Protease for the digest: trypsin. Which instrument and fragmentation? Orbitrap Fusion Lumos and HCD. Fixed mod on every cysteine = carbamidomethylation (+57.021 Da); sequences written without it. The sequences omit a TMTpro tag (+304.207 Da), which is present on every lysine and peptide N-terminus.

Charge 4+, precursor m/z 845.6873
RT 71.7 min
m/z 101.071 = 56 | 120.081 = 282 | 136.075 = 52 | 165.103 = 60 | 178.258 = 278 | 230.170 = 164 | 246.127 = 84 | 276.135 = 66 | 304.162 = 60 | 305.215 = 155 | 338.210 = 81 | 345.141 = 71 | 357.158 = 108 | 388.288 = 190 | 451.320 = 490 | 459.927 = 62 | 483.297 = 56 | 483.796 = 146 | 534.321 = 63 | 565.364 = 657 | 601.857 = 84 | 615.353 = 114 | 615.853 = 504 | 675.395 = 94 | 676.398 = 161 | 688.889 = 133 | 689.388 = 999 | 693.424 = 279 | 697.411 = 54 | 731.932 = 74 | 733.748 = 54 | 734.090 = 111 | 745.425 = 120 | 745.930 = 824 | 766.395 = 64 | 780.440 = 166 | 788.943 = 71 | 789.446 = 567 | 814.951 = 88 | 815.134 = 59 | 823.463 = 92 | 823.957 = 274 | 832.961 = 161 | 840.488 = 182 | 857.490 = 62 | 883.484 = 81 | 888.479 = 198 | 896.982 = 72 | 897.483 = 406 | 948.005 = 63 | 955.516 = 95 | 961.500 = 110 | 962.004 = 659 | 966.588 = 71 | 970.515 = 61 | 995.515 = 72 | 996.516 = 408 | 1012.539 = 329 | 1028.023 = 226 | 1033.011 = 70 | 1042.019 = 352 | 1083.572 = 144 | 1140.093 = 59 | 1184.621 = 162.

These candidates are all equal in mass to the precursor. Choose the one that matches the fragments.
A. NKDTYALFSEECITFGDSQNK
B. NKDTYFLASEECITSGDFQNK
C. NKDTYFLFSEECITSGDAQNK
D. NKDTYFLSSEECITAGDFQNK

D, sequence NKDTYFLSSEECITAGDFQNK.

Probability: 98%
Peaks accounted for: 101.071: imm(Q); 120.081: imm(F); 136.075: imm(Y); 276.135: int(FQ); 305.215: intact tag; 345.141: int(TAGD); 451.320: y1; 483.796: b3^2+; 534.321: b4^2+; 565.364: y2; 615.853: b5^2+; 676.398: y3-NH3; 689.388: b6^2+; 693.424: y3; 745.930: b7^2+; 780.440: b8-H2O^2+; 789.446: b8^2+; 823.463: y4-NH3; 823.957: b9-H2O^2+; 832.961: b9^2+; 840.488: y4; 888.479: b10-H2O^2+; 897.483: b10^2+; 955.516: y5; 962.004: b11^2+; 966.588: b3; 995.515: y6-NH3; 1012.539: y6; 1033.011: b12-H2O^2+; 1042.019: b12^2+; 1083.572: y7; 1184.621: y8